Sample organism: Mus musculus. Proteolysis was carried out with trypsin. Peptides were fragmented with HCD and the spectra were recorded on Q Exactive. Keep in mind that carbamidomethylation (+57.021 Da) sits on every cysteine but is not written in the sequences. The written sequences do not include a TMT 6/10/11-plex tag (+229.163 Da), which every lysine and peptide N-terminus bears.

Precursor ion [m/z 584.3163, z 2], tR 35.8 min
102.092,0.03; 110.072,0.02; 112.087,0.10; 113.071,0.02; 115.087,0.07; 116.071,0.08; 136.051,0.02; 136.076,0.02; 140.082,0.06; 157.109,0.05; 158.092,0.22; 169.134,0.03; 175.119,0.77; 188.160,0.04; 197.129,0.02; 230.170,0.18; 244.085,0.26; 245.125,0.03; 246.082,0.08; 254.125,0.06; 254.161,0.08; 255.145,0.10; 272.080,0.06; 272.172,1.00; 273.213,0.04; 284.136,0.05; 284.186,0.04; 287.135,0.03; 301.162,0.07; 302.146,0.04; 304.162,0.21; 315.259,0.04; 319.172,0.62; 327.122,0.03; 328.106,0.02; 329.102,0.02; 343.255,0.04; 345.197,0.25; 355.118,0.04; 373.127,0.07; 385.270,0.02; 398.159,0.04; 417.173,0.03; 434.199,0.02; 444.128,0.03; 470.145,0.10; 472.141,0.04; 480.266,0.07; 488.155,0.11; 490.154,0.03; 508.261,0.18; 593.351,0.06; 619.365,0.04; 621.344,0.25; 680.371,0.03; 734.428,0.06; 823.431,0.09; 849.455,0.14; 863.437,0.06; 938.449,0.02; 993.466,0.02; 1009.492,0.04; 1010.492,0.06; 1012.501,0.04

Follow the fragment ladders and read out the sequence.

For the precursor at m/z 584.3163 in charge state 2+, the neutral mass is 1166.618 Da.

The y ions, taken from the C-terminus, build up from water plus a proton (19.018):
y1 175.119: +156.101 = R
y3 319.172: +144.053 = a gap that fits G + S (order open)
y4 434.199: +115.027 = D
y ion 823.431: +389.232 = a gap, left open
Interval from the last y ion to the full peptide (MH+): 344.19 = D with the terminal +229.16

Reading from the N-terminal end, the b series starts at a proton (1.007):
b1 345.197: +344.190 = D with the terminal +229.16
b2 508.261: +163.064 = Y
b3 621.344: +113.083 = L/I
b4 734.428: +113.084 = L/I
b5 849.455: +115.027 = D
Remaining mass between the last b ion and MH+ - H2O: 300.16 = a gap, left open

What the steps support is DYLLD<144.053>R; they leave the rest open. Read L as L or I.

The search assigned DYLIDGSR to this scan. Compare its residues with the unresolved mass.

144.053 = GS (calculated 144.053)
Calculated mass 1166.613 Da; observed 1166.618 Da.

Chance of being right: 99%
Interpreted peaks: immonium R-NH3 = 112.09; immonium Y = 136.08; y1-H2O = 157.11; y1-NH3 = 158.09; y1 = 175.12; intact tag = 230.17; y2-NH3 = 245.13; y3-H2O = 301.16; y3-NH3 = 302.15; y3 = 319.17; b1 = 345.20; y4-NH3 = 417.17; y4 = 434.20; a2 = 480.27; b2 = 508.26; a3 = 593.35; b3 = 621.34; b4 = 734.43; y7 = 823.43; b5 = 849.46